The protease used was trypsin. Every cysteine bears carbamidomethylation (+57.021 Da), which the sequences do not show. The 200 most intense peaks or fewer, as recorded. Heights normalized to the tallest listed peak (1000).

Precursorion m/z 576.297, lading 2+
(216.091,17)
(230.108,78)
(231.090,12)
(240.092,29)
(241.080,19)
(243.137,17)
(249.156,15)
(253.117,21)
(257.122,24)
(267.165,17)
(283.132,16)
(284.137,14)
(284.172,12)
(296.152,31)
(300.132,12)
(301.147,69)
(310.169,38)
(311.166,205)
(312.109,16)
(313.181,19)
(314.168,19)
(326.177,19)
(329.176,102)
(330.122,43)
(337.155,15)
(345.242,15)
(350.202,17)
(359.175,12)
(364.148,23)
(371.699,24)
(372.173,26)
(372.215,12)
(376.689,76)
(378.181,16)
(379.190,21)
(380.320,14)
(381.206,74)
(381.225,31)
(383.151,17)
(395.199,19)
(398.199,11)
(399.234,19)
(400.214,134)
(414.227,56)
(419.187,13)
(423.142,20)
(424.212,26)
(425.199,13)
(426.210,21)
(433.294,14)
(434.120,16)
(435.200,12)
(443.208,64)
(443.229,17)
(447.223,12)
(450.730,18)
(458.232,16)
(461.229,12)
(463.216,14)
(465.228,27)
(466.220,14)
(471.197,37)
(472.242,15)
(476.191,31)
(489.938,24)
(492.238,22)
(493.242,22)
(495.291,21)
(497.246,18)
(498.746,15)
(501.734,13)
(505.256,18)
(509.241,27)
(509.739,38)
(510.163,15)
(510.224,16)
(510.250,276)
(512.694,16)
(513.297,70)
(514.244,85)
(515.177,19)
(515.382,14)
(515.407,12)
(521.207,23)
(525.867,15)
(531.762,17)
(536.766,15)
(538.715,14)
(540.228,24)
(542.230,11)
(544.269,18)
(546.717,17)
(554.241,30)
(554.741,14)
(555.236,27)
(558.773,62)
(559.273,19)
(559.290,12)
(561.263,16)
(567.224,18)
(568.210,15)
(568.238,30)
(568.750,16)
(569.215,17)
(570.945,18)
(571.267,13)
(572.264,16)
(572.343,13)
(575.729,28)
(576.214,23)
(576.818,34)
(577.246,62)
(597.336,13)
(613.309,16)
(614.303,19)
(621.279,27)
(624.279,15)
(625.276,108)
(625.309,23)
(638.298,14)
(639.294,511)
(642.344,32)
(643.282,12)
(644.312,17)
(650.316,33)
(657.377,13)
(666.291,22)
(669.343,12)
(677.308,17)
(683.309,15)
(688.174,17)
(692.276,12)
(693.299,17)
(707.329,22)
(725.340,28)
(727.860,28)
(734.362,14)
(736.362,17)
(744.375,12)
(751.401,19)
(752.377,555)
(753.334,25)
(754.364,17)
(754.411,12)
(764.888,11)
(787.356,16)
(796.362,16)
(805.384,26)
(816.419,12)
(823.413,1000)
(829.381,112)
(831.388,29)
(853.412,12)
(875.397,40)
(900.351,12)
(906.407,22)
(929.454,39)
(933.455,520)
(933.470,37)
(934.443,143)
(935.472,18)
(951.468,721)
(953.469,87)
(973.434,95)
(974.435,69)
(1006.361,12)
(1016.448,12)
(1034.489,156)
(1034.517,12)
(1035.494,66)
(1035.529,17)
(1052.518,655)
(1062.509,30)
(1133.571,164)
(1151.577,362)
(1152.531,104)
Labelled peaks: 310.169 y2, 381.206 y3, 510.250 y4, 639.294 y5, 752.377 y6, 376.689 y6 2+, 823.413 y7, 951.468 y8, 1052.518 y9, 329.176 b3, 400.214 b4, 513.297 b5, 642.344 b6, 492.238 y4-H2O, 621.279 y5-H2O, 734.362 y6-H2O, 933.470 y8-H2O, 934.443 y8-NH3, 1034.517 y9-H2O, 311.166 b3-H2O, 495.291 b5-H2O, 625.309 b6-NH3, 754.364 b7-NH3, 1151.577 parent, 301.147 internal TQA, 314.168 internal ALE, 364.148 internal EAY, 372.173 internal LEE, 414.227 internal TQAL, 443.208 internal ALEE
Sequence: VTQALEEAYK (very strong, 99%)
Elemental formula: C51H82N12O18
Calculated monoisotopic mass: 1150.5870 Da
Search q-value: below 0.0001